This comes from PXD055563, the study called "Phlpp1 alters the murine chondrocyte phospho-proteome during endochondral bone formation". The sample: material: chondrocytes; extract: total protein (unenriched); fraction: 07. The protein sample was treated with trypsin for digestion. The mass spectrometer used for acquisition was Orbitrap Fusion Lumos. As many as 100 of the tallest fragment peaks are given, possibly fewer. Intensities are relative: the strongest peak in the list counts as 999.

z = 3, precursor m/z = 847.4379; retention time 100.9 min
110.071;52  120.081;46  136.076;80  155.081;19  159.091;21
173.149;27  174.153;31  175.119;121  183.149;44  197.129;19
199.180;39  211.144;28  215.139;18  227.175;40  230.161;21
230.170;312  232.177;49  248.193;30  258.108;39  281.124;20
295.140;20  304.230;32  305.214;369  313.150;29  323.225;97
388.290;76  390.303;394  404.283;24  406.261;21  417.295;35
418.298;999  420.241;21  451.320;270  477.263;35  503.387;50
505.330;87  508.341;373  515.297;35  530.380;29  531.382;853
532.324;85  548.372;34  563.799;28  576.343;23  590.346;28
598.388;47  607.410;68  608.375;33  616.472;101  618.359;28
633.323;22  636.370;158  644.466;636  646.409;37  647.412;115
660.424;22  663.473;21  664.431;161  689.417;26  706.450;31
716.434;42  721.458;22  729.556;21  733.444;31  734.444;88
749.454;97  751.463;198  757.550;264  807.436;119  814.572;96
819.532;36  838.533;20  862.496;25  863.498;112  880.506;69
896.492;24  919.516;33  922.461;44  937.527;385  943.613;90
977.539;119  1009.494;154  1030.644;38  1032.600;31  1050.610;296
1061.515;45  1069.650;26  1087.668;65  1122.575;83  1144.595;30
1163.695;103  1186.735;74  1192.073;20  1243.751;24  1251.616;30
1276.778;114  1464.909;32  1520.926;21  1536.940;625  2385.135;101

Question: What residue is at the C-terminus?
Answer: Residue: arginine (R).

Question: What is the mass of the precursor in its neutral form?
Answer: 2539.292 Da, found by subtracting 1.00728 from the m/z and multiplying the difference by 3.

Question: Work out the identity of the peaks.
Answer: 175.119 y1, 532.324 y4, 807.436 y7, 922.461 y8, 1009.494 y9, 1122.575 y10, 1251.616 y11, 418.298 b1, 505.330 b2, 636.370 b3, 749.454 b4, 863.498 b5, 977.539 b6, 515.297 y4-NH3, 618.359 b3-H2O, 1144.595 b8-NH3, 390.303 a1, 608.375 a3, 721.458 a4, 295.140 internal PSQ-H2O, 313.150 internal PSQ, 120.081 F immonium, 305.214 whole tag

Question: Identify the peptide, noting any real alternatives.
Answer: (tmtpro)-ISMINNPSQEISDSSTPIFR, probability 99%
Probable second peptide in the scan: (tmtpro)-ILIIGESGVGK(tmtpro) (2+, m/z 847.54): 451.320 y1, 508.341 y2, 531.382 b2, 607.410 y3, 644.466 b3, 664.431 y4, 751.463 y5, 757.550 b4, 814.572 b5, 880.506 y6, 937.527 y7, 943.613 b6, 1030.644 b7, 1050.610 y8, 1087.668 b8, 1163.695 y9, 1186.735 b9, 1243.751 b10, 1276.778 y10